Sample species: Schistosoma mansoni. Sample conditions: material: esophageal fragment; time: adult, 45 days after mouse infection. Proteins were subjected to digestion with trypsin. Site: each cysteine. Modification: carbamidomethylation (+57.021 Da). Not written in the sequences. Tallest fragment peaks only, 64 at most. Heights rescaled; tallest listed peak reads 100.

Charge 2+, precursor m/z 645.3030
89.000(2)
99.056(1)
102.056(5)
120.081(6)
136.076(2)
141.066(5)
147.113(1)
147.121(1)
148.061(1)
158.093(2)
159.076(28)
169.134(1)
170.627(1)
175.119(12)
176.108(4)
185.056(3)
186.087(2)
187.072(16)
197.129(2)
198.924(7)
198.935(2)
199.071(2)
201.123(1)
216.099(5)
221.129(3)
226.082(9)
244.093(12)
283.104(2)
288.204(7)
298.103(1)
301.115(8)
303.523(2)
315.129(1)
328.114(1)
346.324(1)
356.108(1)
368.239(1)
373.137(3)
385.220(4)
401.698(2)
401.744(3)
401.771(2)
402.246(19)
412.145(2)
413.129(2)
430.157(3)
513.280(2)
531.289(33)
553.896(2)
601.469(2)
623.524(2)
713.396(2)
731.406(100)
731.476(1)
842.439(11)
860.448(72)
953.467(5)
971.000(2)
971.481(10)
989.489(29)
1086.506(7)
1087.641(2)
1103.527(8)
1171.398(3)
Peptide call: DANEESLENLR (near certain, 99%)
Molecular formula: C51H84N16O23
Mass error: +1.5 ppm
Matched intensity: 84%
Source protein: Paramyosin (A0A3Q0KEE5)
Order not shown by the fragments: D1-A2, S6-L7
Ions assigned:
- 175.12: y1 +R
- 288.20: y2 +L
- 402.25: y3 +N
- 531.29: y4 +E
- 731.41: y6 +SL
- 860.45: y7 +E
- 989.49: y8 +E
- 1103.53: y9 +N
- 187.07: b2 +DA
- 301.12: b3 +N
- 430.16: b4 +E
- 158.09: y1-17
- 385.22: y3-17
- 513.28: y4-18
- 713.40: y6-18
- 842.44: y7-18
- 971.48: y8-18
- 1086.51: y9-17
- 283.10: b3-18
- 412.15: b4-18
- 413.13: b4-17
- 159.08: a2
- 186.09: int(AN)
- 201.12: int(SL)
- 216.10: int(NE-28)
- 226.08: int(NE-18)
- 244.09: int(NE)
- 315.13: int(ANE)
- 373.14: int(NEE)
- 102.06: imm(E)